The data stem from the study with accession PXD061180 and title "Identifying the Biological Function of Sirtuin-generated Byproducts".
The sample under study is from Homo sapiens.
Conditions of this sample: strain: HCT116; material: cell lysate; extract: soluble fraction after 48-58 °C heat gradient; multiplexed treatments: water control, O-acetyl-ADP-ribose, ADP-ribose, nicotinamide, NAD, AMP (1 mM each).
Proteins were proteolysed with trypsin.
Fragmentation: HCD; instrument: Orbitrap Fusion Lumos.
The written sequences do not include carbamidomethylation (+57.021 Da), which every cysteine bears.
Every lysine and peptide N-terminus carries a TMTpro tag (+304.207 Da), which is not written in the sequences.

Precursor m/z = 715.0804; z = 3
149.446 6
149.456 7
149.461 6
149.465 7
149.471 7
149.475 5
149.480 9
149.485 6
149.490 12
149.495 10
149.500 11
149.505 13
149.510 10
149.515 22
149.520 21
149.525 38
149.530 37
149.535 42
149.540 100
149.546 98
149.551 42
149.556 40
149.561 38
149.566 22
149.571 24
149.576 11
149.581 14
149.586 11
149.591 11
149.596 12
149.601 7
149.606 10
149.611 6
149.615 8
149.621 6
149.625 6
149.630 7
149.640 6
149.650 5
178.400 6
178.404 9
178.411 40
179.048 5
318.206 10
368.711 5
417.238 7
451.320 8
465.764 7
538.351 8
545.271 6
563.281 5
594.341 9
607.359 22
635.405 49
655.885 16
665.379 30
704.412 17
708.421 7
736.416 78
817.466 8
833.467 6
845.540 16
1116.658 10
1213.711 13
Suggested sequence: TSTAAPPPPSSPLPSK
Match confidence: 99%
Formula: C84[13C]14H161N19[15N]4O29
Share of listed intensity explained: 27%
Cleavages seen: 10 of 15
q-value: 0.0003
Termini: one end was not made by the enzyme
Peak labels:
149.446 6 ?
149.456 7 ?
149.461 6 ?
149.465 7 ?
149.471 7 ?
149.475 5 ?
149.480 9 ?
149.485 6 ?
149.490 12 ?
149.495 10 ?
149.500 11 ?
149.505 13 ?
149.510 10 ?
149.515 22 ?
149.520 21 ?
149.525 38 ?
149.530 37 ?
149.535 42 ?
149.540 100 ?
149.546 98 ?
149.551 42 ?
149.556 40 ?
149.561 38 ?
149.566 22 ?
149.571 24 ?
149.576 11 ?
149.581 14 ?
149.586 11 ?
149.591 11 ?
149.596 12 ?
149.601 7 ?
149.606 10 ?
149.611 6 ?
149.615 8 ?
149.621 6 ?
149.625 6 ?
149.630 7 ?
149.640 6 ?
149.650 5 ?
178.400 6 ?
178.404 9 ?
178.411 40 ?
179.048 5 ?
318.206 10 y3^2+
368.711 5 ?
417.238 7 ?
451.320 8 y1
465.764 7 ?
538.351 8 y2
545.271 6 ?
563.281 5 int(PPPPSS)
594.341 9 b3
607.359 22 y9^2+
635.405 49 y3
655.885 16 y10^2+
665.379 30 b4
704.412 17 y11^2+
708.421 7 a5
736.416 78 b5
817.466 8 y14-NH3^2+
833.467 6 b6
845.540 16 y5
1116.658 10 y8
1213.711 13 y9